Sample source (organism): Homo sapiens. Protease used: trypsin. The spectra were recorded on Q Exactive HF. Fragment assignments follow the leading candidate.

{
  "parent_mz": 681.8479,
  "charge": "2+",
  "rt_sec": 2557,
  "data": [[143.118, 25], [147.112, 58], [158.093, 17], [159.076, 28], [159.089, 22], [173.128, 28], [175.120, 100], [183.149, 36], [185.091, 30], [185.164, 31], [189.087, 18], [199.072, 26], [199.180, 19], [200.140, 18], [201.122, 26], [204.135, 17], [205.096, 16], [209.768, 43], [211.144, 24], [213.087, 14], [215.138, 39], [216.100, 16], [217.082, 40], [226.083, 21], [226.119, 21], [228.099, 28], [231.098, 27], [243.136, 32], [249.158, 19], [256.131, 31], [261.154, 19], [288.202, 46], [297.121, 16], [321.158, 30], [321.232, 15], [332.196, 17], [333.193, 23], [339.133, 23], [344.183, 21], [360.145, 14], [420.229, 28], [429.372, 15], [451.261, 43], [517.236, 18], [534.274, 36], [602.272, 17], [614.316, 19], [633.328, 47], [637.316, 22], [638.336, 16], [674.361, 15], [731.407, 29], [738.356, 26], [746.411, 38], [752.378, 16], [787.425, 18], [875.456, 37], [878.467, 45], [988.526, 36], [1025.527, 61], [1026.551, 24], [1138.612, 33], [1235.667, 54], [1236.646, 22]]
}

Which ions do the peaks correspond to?
147.112 -> y1, 159.076 -> b2, 159.089 -> imm(W), 228.099 -> b3-18, 333.193 -> y2, 420.229 -> y3, 517.236 -> y4-17, 534.274 -> y4, 633.328 -> y5, 637.316 -> y11-18^2, 746.411 -> y6, 875.456 -> y7

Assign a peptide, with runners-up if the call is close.
#1 ASSELELVNSWK: firm

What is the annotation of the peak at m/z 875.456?
m/z 875.456 corresponds to y7, i.e. the last 7 residues (ELVNSWK), charge 1+.

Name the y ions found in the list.
y1, y2, y3, y4, y5, y6 and y7.

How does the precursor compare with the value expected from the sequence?
m/z calculated: 681.8486. Resulting error: -1.1 ppm.

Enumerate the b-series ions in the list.
b2.